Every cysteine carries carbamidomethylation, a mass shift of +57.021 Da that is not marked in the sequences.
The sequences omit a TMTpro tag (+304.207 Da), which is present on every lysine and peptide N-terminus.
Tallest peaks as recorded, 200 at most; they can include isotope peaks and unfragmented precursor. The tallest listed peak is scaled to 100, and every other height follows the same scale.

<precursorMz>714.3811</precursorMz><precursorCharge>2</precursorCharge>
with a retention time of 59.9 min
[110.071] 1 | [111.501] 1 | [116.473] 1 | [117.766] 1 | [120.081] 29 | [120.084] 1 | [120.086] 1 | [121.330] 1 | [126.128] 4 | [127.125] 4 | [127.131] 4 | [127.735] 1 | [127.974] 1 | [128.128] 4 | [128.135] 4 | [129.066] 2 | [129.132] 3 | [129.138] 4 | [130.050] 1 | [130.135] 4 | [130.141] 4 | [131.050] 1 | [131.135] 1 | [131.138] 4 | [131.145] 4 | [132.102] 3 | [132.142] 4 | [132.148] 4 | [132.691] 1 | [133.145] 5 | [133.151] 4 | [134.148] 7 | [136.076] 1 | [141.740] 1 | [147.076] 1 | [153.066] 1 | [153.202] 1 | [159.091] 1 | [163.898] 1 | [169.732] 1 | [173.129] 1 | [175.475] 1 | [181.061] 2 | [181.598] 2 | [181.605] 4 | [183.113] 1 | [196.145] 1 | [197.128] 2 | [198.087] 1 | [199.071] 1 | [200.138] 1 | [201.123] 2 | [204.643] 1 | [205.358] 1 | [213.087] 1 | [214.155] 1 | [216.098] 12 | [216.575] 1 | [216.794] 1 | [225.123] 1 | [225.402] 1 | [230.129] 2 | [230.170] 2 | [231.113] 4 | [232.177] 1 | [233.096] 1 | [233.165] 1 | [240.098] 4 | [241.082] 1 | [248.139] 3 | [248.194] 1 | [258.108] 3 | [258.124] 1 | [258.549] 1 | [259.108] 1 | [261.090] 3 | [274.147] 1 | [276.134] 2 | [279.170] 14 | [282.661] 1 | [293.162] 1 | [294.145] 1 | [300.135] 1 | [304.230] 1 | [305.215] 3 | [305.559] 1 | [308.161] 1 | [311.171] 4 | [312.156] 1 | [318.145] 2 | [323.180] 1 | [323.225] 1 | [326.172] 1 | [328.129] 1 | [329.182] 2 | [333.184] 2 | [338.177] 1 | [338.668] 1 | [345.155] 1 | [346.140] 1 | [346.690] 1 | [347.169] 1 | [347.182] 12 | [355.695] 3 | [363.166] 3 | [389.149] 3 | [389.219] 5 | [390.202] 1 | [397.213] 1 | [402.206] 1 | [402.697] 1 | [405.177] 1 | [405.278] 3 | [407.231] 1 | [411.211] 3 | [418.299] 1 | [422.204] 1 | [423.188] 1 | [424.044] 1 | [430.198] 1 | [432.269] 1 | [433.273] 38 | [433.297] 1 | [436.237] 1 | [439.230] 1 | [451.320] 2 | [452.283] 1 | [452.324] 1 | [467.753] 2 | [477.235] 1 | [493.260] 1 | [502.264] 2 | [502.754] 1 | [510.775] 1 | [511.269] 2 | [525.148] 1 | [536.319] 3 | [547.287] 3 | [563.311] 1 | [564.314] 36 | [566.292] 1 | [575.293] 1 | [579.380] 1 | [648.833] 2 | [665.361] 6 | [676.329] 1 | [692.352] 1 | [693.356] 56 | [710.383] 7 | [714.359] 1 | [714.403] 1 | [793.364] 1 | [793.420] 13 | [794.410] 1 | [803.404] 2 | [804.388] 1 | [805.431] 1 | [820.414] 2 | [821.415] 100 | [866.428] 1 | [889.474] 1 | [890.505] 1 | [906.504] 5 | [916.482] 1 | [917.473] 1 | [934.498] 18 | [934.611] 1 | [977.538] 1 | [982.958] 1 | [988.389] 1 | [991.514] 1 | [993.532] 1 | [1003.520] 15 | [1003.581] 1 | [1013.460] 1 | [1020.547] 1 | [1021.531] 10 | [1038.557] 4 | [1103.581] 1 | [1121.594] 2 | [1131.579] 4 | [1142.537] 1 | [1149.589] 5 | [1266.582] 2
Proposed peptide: QMEQISQFL
How sure: firm, 99%
Mods: only the fixed ones | Error: +1.8 ppm | Peptide ends: one end was not made by the enzyme | Stretches of unproven order: F8-L9
Fragment annotation:
mz,ion
279.170,y2
407.231,y3
433.273,b1
564.314,b2
693.356,b3
821.415,b4
934.498,b5
1021.531,b6
1149.589,b7
389.219,y3-18
390.202,y3-17
477.235,y4-17
547.287,b2-17
676.329,b3-17
803.404,b4-18
804.388,b4-17
916.482,b5-18
917.473,b5-17
1003.520,b6-18
1131.579,b7-18
405.278,a1
536.319,a2
665.361,a3
793.420,a4
906.504,a5
993.532,a6
1121.594,a7
173.129,int IS-28
183.113,int IS-18
198.087,int SQ-18
201.123,int IS
216.098,int SQ
233.096,int ME-28
240.098,int EQ-18
248.139,int QF-28
258.108,int EQ
261.090,int ME
276.134,int QF
311.171,int QIS-18
329.182,int QIS
345.155,int SQF-18
363.166,int SQF
389.149,int MEQ
120.081,imm F
305.215,cleaved tag
126.128,reporter ion
127.125,reporter ion
127.131,reporter ion
128.128,reporter ion
128.135,reporter ion
129.132,reporter ion
129.138,reporter ion
130.135,reporter ion
130.141,reporter ion
131.135,reporter ion
131.138,reporter ion
131.145,reporter ion
132.142,reporter ion
132.148,reporter ion
133.145,reporter ion
133.151,reporter ion
134.148,reporter ion

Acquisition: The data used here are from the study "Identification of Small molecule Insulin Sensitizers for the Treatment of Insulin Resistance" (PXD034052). The material is from Mus musculus. Recorded for this sample: multiplex: pooled TMTpro-16plex channels of mixed experimental conditions. Enzyme used for proteolysis: trypsin. Fragmentation was carried out by HCD, with Orbitrap Eclipse as the instrument.